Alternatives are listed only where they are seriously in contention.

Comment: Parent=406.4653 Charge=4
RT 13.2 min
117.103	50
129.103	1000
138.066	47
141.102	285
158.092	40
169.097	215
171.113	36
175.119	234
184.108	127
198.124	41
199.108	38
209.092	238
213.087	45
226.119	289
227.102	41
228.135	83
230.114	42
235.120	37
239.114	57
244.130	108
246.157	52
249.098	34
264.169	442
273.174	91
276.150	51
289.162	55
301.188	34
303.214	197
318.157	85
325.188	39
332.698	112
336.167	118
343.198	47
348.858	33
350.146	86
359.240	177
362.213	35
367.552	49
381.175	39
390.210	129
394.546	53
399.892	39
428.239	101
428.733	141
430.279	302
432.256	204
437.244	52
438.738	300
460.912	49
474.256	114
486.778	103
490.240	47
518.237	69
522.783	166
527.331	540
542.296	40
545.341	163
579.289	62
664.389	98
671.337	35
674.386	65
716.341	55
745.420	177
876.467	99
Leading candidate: DKPTHPAPDHPALAR [98%]
Mods: none; Chemical formula: C71H111N23O21; Precursor mass error: -0.2 ppm; Matched intensity: 56%; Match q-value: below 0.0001; Taxon: Paracoccus denitrificans; Stretches of unproven order: D1-K2, P3-T4
Fragment matches:
- int PA-CO, 141.102
- y1-NH3, 158.092
- int PA, 169.097
- int PT-CO, 171.113
- y1, 175.119
- int PT, 199.108
- int PD, 213.087
- b6^3, 226.119
- b2-NH3, 227.102
- int HP, 235.120
- int TH, 239.114
- b2, 244.130
- y2, 246.157
- y5^2, 264.169
- int PTH-H2O, 318.157
- y6^2, 332.698
- int PTH, 336.167
- y10^3, 348.858
- int PDH, 350.146
- y3, 359.240
- int PAPD, 381.175
- y7^2, 390.210
- y11^3, 394.546
- y4, 430.279
- y8^2, 438.738
- y9^2, 474.256
- int PAPDH, 518.237
- y10^2, 522.783
- y5, 527.331
- b5, 579.289
- y6, 664.389
- y8, 876.467
Apparently also in the isolation window: DKVQAEIEKR (3+), giving y2 303.214, b3 343.198, y3 432.256, b5 542.296, y4 545.341, b6 671.337, y5 674.386, y6 745.420

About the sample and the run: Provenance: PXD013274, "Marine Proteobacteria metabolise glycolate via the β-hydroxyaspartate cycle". The sample was obtained from Paracoccus denitrificans PD1222. Sample details: strain: PD1222; material: cells; time: mid-exponential phase; extract: SDS lysate, tryptic peptides (SP3). Peptides were produced with trypsin as the protease. Recorded on Q Exactive.